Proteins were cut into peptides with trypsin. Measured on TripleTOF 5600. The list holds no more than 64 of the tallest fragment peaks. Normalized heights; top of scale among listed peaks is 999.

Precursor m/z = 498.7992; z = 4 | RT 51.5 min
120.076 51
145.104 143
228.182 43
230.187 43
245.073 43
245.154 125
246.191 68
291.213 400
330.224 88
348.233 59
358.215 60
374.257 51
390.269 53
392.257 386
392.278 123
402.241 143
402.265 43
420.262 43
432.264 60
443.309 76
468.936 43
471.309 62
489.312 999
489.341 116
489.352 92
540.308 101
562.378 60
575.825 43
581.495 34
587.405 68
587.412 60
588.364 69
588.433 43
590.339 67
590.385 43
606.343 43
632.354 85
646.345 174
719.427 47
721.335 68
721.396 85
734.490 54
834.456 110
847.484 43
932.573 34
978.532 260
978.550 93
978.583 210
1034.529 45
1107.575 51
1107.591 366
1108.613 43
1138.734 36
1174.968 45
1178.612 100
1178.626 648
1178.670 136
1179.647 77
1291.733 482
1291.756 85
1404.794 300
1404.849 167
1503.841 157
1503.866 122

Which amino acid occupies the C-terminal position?
That is lysine (K).

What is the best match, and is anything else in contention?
{"[iTRAQ4plex]-LGK[iTRAQ4plex]FEDEAIIVPTK[iTRAQ4plex]": "firm, 99%"}

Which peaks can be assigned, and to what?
{"y3": 489.31, "b8": 1178.63, "y1": 291.21, "y2": 392.26, "b7": 1107.59, "b10": 1404.79, "b11": 1503.87, "b6": 978.55, "internal GK[iTRAQ4plex]": 330.22, "y3-H2O": 471.31, "b5++": 432.26, "b3": 587.41, "b4": 734.49, "y2-H2O": 374.26}

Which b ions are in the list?
b3, b4, b5, b6, b7, b8, b10 and b11.